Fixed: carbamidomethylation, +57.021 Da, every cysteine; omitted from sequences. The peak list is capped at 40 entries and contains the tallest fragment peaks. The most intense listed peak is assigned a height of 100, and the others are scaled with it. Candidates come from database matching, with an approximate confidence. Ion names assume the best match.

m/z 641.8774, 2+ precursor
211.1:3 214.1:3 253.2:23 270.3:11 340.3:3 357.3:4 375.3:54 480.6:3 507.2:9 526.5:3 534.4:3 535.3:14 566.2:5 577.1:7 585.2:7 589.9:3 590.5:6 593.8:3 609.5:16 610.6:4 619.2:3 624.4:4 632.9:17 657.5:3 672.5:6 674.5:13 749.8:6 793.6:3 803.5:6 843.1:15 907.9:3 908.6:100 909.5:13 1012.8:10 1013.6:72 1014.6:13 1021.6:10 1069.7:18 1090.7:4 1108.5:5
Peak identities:
| m/z | ion |
|---|---|
| 375.3 | y3 |
| 674.5 | y6 |
| 803.5 | y7 |
| 1013.6 | y9 |
| 507.2 | y9 2+ |
| 270.3 | b2 |
| 609.5 | b5 |
| 793.6 | b7 |
| 908.6 | b8 |
| 1021.6 | b9 |
| 357.3 | y3-H2O |
| 657.5 | y6-NH3 |
| 253.2 | b2-NH3 |
| 1090.7 | b10-H2O |
| 632.9 | precursor-H2O 2+ |
| 610.6 | b5 M+1 |
| 909.5 | b8 M+1 |
| 1014.6 | y9 M+1 |
Candidates, best first: {"IRPLELADISR": 0.99}
Modifications: none; Molecular formula: C56H99N17O17; Calculated monoisotopic mass: 1281.7405 Da; Precursor mass error: -0.2 ppm; Explained intensity: 74%; Bonds covered: 6 of 10; Protein match: Glucosamine 6-phosphate N-acetyltransferase 1 (GNA1, Q5U9F2); Protein positions: 24-34; Precursor neutral mass: 1281.740 Da

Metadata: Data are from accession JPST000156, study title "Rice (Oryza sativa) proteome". Sample from Oryza sativa. Sample details: material: undifferentiated cultured cells; extract: tryptic digest. Digestion protease: trypsin. Run on LTQ Orbitrap. Expect fragment mass errors of up to 0.5 m/z.